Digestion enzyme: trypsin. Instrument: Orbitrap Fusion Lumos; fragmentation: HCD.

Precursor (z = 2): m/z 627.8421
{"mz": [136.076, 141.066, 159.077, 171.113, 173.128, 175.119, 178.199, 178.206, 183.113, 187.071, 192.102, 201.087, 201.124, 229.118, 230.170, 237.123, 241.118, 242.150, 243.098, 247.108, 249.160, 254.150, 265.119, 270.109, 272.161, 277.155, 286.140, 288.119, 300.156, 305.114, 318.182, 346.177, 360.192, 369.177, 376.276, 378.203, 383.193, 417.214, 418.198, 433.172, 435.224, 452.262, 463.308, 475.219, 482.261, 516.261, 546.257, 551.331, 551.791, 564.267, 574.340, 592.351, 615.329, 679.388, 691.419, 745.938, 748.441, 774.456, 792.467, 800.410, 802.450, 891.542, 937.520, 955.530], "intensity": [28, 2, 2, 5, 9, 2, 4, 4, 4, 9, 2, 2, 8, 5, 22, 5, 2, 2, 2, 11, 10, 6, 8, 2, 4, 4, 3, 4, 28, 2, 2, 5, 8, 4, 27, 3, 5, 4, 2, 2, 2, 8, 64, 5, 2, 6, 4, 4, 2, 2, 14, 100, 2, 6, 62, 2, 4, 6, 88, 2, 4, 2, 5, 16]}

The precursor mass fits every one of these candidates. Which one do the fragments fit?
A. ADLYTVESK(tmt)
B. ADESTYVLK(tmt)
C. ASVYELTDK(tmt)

Result: A, ADLYTVESK(tmt).

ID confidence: 99%
Peak identities:
- Y immonium, 136.076
- a2, 159.077
- int TV-CO, 173.128
- int TV-H2O, 183.113
- b2, 187.071
- int TV, 201.124
- int DL, 229.118
- whole tag, 230.170
- int YT-CO, 237.123
- int YT-H2O, 247.108
- int LY-CO, 249.160
- int YT, 265.119
- a3, 272.161
- int LY, 277.155
- b3, 300.156
- int LYT-H2O, 360.192
- y1, 376.276
- int LYT, 378.203
- y2, 463.308
- b5-H2O, 546.257
- b5, 564.267
- y3-H2O, 574.340
- y3, 592.351
- y4, 691.419
- y5-H2O, 774.456
- y5, 792.467
- y6-H2O, 937.520
- y6, 955.530